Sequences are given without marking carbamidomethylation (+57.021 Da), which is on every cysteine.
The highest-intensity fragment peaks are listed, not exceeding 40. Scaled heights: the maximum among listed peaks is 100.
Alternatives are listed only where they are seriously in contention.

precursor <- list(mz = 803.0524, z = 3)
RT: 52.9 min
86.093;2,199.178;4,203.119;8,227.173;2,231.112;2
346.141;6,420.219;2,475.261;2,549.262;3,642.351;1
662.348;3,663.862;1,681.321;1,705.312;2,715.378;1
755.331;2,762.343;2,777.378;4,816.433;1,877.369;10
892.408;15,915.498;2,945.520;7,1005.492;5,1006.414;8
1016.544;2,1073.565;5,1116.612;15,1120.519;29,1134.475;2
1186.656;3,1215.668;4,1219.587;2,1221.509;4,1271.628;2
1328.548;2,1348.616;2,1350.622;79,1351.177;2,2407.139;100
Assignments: 475.261 [y(5)], 705.312 [y(7) +DD], 762.343 [y(8) +G], 877.369 [y(9) +N[+0.9840]], 1006.414 [y(10) +E], 1134.475 [y(11) +Q], 1221.509 [y(12) +S], 715.378 [b(6)], 816.433 [b(7) +T], 915.498 [b(8) +V], 1016.544 [b(9) +T], 1073.565 [b(10) +G], 1186.656 [b(11) +L], 2407.139 [prec]
Candidates, best first: {"ITSHYLTVTGLSQEN[+0.9840]GDDGSVGR": "probable"}
Mods: deamidation on N15
Molecular formula: C100H159N29O40
Calculated mass: 2406.1299 Da
Precursor mass error: +2.3 ppm
Backbone bonds with an ion: 12 of 22
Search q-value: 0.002
Source protein: S-adenosylmethionine synthetase (CPM_0006, A0A1N5RYP3)
Position in protein: 261-283
Species: Cuniculiplasma divulgatum
Order not fixed by the main ion series: I1-L6, G19-R23

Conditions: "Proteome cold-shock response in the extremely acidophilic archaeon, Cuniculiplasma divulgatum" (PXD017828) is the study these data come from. The sample comes from Cuniculiplasma divulgatum. Conditions of this sample: strain: S5 (JCM 30642T); material: cells; medium: modified DSMZ medium 88. The protease here was trypsin.